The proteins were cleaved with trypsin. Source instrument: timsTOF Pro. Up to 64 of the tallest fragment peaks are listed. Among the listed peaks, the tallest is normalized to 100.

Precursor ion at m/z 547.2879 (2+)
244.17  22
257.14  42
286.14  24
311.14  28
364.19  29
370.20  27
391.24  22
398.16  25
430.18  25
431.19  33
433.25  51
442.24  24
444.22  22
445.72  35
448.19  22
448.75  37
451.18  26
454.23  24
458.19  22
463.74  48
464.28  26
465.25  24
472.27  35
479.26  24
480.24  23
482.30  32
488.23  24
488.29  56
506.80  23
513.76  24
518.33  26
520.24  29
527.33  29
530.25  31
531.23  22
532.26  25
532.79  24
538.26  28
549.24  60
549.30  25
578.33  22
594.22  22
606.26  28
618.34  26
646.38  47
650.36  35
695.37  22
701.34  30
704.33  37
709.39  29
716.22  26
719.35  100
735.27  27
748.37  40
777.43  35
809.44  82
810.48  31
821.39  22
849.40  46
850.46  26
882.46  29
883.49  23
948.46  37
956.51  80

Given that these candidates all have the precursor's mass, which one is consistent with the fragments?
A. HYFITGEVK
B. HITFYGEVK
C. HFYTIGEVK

Candidate C. Matched ions (b and y): 4 for A, 2 for B and 6 for C.

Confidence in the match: 0.99
Peak assignments: 257.14: a_2, 448.19: b_3, 527.33: y_5-18, 531.23: b_4-18, 549.24: b_4, 646.38: y_6, 701.34: b_6-18, 719.35: b_6, 809.44: y_7, 956.51: y_8